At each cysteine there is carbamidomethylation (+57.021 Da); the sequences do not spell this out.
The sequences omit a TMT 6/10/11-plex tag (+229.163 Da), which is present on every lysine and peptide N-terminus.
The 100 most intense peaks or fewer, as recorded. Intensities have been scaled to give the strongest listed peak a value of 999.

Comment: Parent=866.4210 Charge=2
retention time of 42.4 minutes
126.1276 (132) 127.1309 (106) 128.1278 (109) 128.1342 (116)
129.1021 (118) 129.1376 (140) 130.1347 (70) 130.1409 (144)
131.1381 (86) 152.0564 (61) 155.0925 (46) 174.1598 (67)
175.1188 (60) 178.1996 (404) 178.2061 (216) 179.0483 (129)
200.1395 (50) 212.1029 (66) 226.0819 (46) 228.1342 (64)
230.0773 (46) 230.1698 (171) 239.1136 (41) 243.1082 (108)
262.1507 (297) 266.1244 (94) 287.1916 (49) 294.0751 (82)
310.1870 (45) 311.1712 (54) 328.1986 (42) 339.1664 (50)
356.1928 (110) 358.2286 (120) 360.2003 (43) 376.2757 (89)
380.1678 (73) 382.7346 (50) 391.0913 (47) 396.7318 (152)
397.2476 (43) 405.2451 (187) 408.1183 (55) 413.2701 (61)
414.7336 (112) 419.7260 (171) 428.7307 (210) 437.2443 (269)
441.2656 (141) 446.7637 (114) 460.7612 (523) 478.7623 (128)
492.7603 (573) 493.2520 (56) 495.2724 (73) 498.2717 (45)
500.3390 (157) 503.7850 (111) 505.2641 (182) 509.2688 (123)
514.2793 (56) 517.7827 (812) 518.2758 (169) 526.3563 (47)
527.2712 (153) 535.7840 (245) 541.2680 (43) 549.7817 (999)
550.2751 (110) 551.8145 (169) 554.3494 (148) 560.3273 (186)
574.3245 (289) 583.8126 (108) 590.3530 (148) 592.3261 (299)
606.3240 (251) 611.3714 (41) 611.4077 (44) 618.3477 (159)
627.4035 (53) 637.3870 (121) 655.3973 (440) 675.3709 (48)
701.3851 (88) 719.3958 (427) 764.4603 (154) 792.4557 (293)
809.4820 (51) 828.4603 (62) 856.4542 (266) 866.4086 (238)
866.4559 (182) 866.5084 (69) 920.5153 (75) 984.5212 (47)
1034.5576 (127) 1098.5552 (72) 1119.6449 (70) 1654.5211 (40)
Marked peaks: 126.1276 = tag reporter, 127.1309 = tag reporter, 128.1278 = tag reporter, 128.1342 = tag reporter, 129.1376 = tag reporter, 130.1347 = tag reporter, 130.1409 = tag reporter, 131.1381 = tag reporter, 179.0483 = y1, 230.1698 = tag ion, 287.1916 = b1, 294.0751 = y2, 356.1928 = internal QNI, 358.2286 = b2, 380.1678 = internal HQN, 391.0913 = y3-17, 408.1183 = y3, 419.7260 = b6-18^2, 428.7307 = b6^2, 441.2656 = b3-64, 492.7603 = b7^2, 493.2520 = internal HQNI, 505.2641 = b3, 541.2680 = b8-17^2, 549.7817 = b8^2, 554.3494 = b4-64, 590.3530 = a4, 606.3240 = b9^2, 618.3477 = b4, 655.3973 = b5-64, 701.3851 = b5-18, 719.3958 = b5, 792.4557 = b6-64, 828.4603 = a6, 856.4542 = b6, 920.5153 = b7-64, 984.5212 = b7, 1034.5576 = b8-64, 1098.5552 = b8
Leading candidate: GAM(+15.99)ITHQNIINDC (near certain)
Monoisotopic mass: 1730.8283 Da; Precursor mass error: -0.5 ppm; Cleavages seen: 12 of 12; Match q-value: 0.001; Source protein: Long-chain-fatty-acid--CoA ligase 1 (Acsl1, P41216); Protein's organism: Mus musculus; Observed mass: 1730.827 Da; Cleavage: one end was not made by the enzyme

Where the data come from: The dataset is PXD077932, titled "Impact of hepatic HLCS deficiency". The analysed material came from Mus musculus. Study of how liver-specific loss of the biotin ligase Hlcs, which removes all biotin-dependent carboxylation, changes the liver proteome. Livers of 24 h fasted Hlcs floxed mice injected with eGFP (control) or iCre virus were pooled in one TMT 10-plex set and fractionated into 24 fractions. Sample conditions: run type: fraction series; material: liver; genotype: Hlcs floxed; time: 24 h fasted; tmt mix: eGFP-injected control and iCre-injected Hlcs liver knockout; fraction: 18. The sample was digested using trypsin. Acquisition: HCD on Orbitrap Fusion Lumos.